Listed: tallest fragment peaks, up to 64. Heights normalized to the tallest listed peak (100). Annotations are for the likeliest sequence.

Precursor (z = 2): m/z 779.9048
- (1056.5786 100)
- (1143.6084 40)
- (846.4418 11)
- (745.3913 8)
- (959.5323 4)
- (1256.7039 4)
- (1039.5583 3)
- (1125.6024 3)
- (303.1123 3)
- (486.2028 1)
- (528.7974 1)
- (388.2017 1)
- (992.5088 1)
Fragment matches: 745.3913 (y7); 846.4418 (y8); 959.5323 (y9); 1056.5786 (y10); 528.7974 (y10++); 1143.6084 (y11); 1256.7039 (y12); 303.1123 (b3); 1039.5583 (y10-NH3); 1125.6024 (y11-H2O); 486.2028 (b5-NH3)
First choice: MGNLSPLTGTNGQIR
Assignment confidence: probable
Calculated mass: 1557.7933 Da; Error: +1.1 ppm; Explained intensity: 99%; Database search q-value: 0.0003; Observed mass: 1557.795 Da

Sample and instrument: Protein cleavage by trypsin. Mass spectrometer used: Q Exactive.